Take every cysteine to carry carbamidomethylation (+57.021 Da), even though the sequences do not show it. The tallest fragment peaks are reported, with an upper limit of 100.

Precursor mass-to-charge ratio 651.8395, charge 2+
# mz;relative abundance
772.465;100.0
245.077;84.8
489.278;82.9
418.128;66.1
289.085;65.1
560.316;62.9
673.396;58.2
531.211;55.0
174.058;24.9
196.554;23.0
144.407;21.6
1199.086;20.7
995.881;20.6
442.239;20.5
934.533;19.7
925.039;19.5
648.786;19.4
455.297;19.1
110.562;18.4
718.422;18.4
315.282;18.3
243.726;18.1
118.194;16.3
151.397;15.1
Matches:
1. [Acetyl]-MDEIVIAGISGR 0.99
Modifications: acetylation on the N-terminus; Precursor mass error: -0.4 ppm; Explained intensity: 68%; Protein's organism: Sparus aurata; Precursor neutral mass: 1301.664 Da
Ions assigned: b1 = 174.058 | internal-DE = 245.077 | b2 = 289.085 | b3 = 418.128 | y5 = 489.278 | b4 = 531.211 | y6 = 560.316 | y7 = 673.396 | y8 = 772.465

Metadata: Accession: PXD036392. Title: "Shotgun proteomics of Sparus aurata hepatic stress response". The sample was prepared from Sparus aurata. Sample conditions: material: liver; trial: overcrowding; time: 54 days. Digestion of the proteins employed trypsin. Mass spectrometer: Q Exactive.